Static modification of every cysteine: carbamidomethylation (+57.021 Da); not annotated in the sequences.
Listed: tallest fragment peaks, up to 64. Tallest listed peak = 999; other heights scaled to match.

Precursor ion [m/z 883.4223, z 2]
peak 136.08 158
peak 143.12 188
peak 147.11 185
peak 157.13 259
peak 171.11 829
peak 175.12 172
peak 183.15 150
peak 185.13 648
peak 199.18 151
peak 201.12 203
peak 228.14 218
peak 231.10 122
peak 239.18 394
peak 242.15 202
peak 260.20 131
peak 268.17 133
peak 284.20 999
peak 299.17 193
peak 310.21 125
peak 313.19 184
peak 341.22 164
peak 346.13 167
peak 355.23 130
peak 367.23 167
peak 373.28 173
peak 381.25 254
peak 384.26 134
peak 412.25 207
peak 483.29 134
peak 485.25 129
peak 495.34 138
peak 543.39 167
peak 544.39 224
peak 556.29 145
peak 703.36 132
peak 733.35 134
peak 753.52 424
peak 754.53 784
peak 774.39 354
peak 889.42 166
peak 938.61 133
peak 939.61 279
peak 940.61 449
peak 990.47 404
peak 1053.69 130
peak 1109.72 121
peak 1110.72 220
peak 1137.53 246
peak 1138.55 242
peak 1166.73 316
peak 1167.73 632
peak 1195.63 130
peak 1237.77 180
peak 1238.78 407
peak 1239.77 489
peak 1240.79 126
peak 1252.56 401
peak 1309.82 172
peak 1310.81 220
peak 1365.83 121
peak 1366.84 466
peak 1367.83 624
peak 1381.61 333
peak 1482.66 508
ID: IAVTEDFTDAFAYFR (0.90)
Molecular formula: C83H116N18O25
Monoisotopic mass: 1764.8359 Da
Mass error: -3.3 ppm
Intensity explained: 31%
Bonds covered: 12 of 14
Precursor neutral mass: 1764.830 Da
Peak assignments: 136.08 imm. Y; 157.13 a2; 175.12 y1; 185.13 b2; 284.20 b3; 346.13 int TED; 367.23 b4-H2O; 485.25 y3; 556.29 y4; 703.36 y5; 774.39 y6; 889.42 y7; 990.47 y8; 1137.53 y9; 1252.56 y10; 1381.61 y11; 1482.66 y12

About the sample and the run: The runs appear to be proteomic (1 µg total) injections of what may be sand samples, possibly extracted with acetic acid. They fall into two groups (e1 and e2) with three runs each. The sample was digested using trypsin. Note that fragmentation was by HCD.